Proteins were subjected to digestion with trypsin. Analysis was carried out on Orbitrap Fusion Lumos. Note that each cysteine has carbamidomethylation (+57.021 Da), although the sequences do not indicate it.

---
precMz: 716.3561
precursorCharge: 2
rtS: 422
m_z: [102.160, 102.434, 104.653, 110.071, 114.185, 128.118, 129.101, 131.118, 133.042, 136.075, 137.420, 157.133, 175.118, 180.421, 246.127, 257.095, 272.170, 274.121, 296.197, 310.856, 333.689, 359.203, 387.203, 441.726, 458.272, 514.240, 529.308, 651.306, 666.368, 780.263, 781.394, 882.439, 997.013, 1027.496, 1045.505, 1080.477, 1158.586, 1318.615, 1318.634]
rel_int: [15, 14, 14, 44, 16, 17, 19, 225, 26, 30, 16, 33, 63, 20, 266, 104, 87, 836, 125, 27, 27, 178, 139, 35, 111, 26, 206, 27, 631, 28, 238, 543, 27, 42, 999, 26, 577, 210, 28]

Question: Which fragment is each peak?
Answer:
y9+: 1045.505
b2+: 274.121
y6+: 666.368
y10+: 1158.586
y8+: 882.439
a2+: 246.127
y7+: 781.394
y11+: 1318.615
y5+: 529.308
y3+: 359.203
b3+: 387.203
y4+: 458.272
y2+: 272.170
y1+: 175.118
imm. H: 110.071
y9-H2O+: 1027.496
y8++: 441.726
imm. Y: 136.075
y6++: 333.689
imm. C(cam): 133.042

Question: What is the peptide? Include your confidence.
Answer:
#1 LCIYTDHAVSPR: high, 99%

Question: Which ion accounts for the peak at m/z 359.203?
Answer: You are looking at y3+ at m/z 359.203, which corresponds to the last 3 residues (SPR), charge 1+.

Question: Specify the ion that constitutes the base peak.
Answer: m/z 1045.505 is due to y9+, that is, the last 9 residues (YTDHAVSPR), charge 1+.